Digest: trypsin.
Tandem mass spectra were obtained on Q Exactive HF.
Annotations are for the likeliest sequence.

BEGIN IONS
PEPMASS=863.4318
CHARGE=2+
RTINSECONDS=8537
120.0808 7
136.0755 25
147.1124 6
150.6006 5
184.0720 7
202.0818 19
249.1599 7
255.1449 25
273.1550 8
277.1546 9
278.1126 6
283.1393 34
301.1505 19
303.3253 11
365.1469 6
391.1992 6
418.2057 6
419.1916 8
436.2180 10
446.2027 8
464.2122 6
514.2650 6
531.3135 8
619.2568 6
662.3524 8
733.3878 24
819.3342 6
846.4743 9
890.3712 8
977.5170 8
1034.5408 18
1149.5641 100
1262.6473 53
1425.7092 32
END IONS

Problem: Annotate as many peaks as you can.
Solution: Y immonium at 136.0755, y1 at 147.1124, b3-H2O at 184.0720, b3 at 202.0818, int. YL-CO at 249.1599, a4 at 273.1550, int. YL at 277.1546, b4-H2O at 283.1393, b4 at 301.1505, a5 at 436.2180, b5-H2O at 446.2027, b5 at 464.2122, y5 at 531.3135, y6 at 662.3524, y7 at 733.3878, y8 at 846.4743, y9 at 977.5170, y10 at 1034.5408, y11 at 1149.5641, y12 at 1262.6473, y13 at 1425.7092

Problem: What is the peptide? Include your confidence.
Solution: GGSVYLN(+0.98)GMIAMAEALK [very high]

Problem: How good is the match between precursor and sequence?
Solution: Since the calculated m/z is 863.4311, the error works out to +0.8 ppm.

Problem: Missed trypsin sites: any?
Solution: None.

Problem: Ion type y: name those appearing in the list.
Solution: y1, y5, y6, y7, y8, y9, y10, y11, y12 and y13.